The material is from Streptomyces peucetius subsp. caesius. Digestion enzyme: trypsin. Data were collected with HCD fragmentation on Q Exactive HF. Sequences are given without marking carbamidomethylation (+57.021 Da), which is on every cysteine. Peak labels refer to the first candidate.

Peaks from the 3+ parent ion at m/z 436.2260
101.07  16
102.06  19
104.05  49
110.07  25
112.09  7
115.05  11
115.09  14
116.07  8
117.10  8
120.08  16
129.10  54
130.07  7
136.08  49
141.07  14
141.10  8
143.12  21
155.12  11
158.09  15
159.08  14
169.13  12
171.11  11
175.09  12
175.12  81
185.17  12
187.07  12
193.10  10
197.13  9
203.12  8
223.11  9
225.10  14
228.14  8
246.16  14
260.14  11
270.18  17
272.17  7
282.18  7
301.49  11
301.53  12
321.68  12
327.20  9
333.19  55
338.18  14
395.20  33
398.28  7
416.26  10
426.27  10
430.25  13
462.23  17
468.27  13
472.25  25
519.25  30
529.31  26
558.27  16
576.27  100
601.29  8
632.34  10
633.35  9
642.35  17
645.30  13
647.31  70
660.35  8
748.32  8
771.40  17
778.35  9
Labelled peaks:
175.12  y1
333.19  y3
462.23  y4
519.25  y5
576.27  y6
647.31  y7
778.35  y8
260.14  b2
430.25  b4
529.31  b5
660.35  b6
158.09  y1-NH3
223.11  y4-NH3 2+
558.27  y6-H2O
771.40  b8-NH3
115.05  int GG
141.07  int GT-H2O
143.12  int AV-CO
159.08  int GT
171.11  int AV
187.07  int GE
270.18  int AVV
398.28  int KAVV
102.06  imm(E)
104.05  imm(M)
112.09  imm(R-NH3)
ID: MKAVVMAGGEGTR [99%]
Modified residues: none
Elemental formula: C53H95N17O17S2
Error: +2.2 ppm
Share of listed intensity explained: 55%
Bonds covered: 9 of 12
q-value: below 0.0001
Residues the ladder does not order: M1-K2, A3-V4, G11-T12